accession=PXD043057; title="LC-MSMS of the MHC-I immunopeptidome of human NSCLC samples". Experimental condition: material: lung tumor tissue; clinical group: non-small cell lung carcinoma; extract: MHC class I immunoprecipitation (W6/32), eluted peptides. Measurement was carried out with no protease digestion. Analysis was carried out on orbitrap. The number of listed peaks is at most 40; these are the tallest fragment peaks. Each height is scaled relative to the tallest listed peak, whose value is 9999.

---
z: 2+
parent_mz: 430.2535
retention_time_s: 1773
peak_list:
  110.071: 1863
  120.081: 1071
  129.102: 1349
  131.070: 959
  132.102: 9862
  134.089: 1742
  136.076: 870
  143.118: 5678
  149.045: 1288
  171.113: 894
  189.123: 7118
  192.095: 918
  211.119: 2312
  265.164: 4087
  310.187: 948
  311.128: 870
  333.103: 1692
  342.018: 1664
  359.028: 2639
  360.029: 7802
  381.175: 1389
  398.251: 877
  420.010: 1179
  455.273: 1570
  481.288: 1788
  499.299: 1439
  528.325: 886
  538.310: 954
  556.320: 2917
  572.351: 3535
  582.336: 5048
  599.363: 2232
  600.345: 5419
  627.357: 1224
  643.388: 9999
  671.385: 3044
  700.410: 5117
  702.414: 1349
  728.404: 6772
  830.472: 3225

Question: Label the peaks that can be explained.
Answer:
  132.102 y1 +L
  189.123 y2 +G
  398.251 b4
  499.299 b5 +T
  600.345 b6 +T
  671.385 b7 +A
  728.404 b8 +G
  171.113 y2-H2O
  211.119 b2-NH3
  310.187 b3-NH3
  481.288 b5-H2O
  582.336 b6-H2O
  572.351 a6
  643.388 a7
  700.410 a8

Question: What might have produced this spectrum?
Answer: ARVATTAGL, probability 0.99

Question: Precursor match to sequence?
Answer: The computed m/z is 430.2534; the error is therefore +0.2 ppm.

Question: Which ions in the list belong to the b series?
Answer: b4, b5, b6, b7 and b8.